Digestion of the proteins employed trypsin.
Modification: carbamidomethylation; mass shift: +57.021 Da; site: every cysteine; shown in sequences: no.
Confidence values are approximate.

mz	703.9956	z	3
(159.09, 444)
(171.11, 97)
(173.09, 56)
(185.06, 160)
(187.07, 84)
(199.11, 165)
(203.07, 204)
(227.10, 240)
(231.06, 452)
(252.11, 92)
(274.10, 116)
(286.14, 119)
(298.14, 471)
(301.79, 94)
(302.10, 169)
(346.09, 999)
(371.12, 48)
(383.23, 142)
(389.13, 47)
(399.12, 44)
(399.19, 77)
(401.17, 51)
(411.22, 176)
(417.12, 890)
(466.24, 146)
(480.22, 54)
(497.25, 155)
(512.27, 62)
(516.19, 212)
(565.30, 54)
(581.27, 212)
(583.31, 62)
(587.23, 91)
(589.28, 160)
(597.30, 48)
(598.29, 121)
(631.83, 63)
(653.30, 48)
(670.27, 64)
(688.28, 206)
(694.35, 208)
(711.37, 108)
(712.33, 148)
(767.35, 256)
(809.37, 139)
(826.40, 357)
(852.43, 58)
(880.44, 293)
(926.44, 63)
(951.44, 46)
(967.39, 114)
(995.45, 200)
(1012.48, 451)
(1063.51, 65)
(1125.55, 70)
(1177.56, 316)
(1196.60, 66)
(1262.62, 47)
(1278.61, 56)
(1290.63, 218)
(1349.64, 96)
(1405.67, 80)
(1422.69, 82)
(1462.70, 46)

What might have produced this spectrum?
DDDAVATPEAIWDLTHNIN
Est. probability: 0.99

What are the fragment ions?
ion	m/z
y4+	497.25
y5+	598.29
y6+	711.37
y7+	826.40
y8+	1012.48
y10+	1196.60
y12+	1422.69
b2+	231.06
b3+	346.09
b4+	417.12
b5+	516.19
b6+	587.23
b7+	688.28
y4-NH3+	480.22
y5-NH3+	581.27
y6-NH3+	694.35
y7-NH3+	809.37
y8-NH3+	995.45
y12-NH3+	1405.67
b4-H2O+	399.12
b7-H2O+	670.27
b10-H2O+	967.39
a2+	203.07
internal AV	171.11
internal AT	173.09
internal DA	187.07
internal TP	199.11
internal PE	227.10
internal HN	252.11
internal DAV	286.14
internal PEA	298.14
internal DDA	302.10
internal ATPE	399.19
internal DDAV	401.17
internal PEAI	411.22
internal LTHN	466.24
internal PEAIW	597.30
internal PEAIWD	712.33
immonium W	159.09

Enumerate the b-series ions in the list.
b2, b3, b4, b5, b6 and b7.

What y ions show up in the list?
y4, y5, y6, y7, y8, y10 and y12.

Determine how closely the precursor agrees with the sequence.
The deviation from the calculated m/z of 703.9956 is -0.1 ppm.